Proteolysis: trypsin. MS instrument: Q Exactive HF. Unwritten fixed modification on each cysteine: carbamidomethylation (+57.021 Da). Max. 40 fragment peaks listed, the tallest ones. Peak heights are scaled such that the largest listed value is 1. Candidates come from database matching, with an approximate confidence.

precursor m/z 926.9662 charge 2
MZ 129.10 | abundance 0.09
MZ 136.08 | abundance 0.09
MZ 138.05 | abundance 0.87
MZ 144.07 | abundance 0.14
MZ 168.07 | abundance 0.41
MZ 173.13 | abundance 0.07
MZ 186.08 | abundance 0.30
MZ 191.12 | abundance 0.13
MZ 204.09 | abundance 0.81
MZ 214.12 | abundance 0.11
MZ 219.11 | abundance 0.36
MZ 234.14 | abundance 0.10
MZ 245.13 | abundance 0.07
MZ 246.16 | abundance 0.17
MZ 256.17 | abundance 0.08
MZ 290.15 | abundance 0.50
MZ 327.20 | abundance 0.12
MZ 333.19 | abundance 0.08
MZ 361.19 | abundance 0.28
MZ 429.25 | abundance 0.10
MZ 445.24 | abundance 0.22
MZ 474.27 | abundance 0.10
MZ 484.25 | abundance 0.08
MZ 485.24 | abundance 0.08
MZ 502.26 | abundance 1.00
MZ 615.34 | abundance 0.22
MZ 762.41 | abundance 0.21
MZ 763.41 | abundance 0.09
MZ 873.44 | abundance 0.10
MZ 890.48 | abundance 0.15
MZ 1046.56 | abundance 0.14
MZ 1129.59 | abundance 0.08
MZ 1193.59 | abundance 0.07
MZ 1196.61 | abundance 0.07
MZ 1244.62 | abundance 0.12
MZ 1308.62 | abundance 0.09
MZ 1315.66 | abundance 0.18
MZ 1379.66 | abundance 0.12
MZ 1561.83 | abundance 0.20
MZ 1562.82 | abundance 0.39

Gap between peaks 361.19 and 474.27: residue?
It works out to 113.08, which fits leucine or isoleucine (L/I) (residue mass 113.08).

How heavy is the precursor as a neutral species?
1851.918 Da, where the mass equals 2 times (m/z − 1.00728).

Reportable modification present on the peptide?
Yes, modified as follows: oxidation on M8.

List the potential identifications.
FAAALADM[+15.9949]GVQFIGPNSK (secure)

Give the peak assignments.
234.14 = y2, 445.24 = y4, 502.26 = y5, 615.34 = y6, 762.41 = y7, 890.48 = y8, 1046.56 = y10, 1193.59 = y11, 1308.62 = y12, 1379.66 = y13, 219.11 = b2, 290.15 = b3, 361.19 = b4, 474.27 = b5, 129.10 = y1-H2O, 484.25 = y5-H2O, 485.24 = y5-NH3, 873.44 = y8-NH3, 1129.59 = y11-CH4SO, 1244.62 = y12-CH4SO, 1315.66 = y13-CH4SO, 191.12 = a2, 333.19 = a4, 214.12 = internal AAA, 256.17 = internal AAL, 327.20 = internal AAAL

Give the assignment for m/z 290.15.
For m/z 290.15, the assignment is b3: the first 3 residues (FAA), charge 1+.

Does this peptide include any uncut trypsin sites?
No.